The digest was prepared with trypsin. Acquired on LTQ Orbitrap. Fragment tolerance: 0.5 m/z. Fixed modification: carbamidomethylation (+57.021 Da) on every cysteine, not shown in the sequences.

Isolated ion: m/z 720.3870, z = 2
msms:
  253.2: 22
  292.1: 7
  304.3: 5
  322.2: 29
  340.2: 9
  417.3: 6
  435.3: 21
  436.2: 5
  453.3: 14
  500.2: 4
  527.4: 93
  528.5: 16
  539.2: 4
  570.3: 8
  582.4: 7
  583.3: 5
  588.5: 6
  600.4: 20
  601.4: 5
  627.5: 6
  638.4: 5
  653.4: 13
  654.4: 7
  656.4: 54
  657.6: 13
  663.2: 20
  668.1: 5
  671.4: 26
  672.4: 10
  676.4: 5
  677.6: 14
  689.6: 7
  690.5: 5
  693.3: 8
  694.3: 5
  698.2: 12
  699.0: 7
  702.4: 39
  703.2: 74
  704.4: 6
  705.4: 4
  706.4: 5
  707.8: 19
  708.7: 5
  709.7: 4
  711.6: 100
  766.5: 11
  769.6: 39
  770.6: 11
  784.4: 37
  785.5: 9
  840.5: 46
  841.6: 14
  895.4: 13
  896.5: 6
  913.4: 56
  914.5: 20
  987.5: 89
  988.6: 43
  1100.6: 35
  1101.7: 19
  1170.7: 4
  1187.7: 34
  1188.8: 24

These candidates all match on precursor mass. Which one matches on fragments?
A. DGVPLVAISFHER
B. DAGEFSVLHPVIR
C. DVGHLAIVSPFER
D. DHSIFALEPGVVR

D, that is, DHSIFALEPGVVR.

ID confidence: 99%
What each peak is: b2+ 253.2; b3-H2O+ 322.2; b3+ 340.2; b4-H2O+ 435.3; b4+ 453.3; y5+ 527.4; y5+ isotope 528.5; b5-H2O+ 582.4; b5+ 600.4; b5+ isotope 601.4; y6-H2O+ 638.4; b6-H2O+ 653.4; b6-H2O+ isotope 654.4; y6+ 656.4; y12++ 663.2; b6+ 671.4; b6+ isotope 672.4; precursor-H2O++ 711.6; b7-H2O+ 766.5; y7+ 769.6; y7+ isotope 770.6; b7+ 784.4; b7+ isotope 785.5; y8+ 840.5; y8+ isotope 841.6; b8-H2O+ 895.4; b8+ 913.4; b8+ isotope 914.5; y9+ 987.5; y9+ isotope 988.6; y10+ 1100.6; y10+ isotope 1101.7; y11-NH3+ 1170.7; y11+ 1187.7; y11+ isotope 1188.8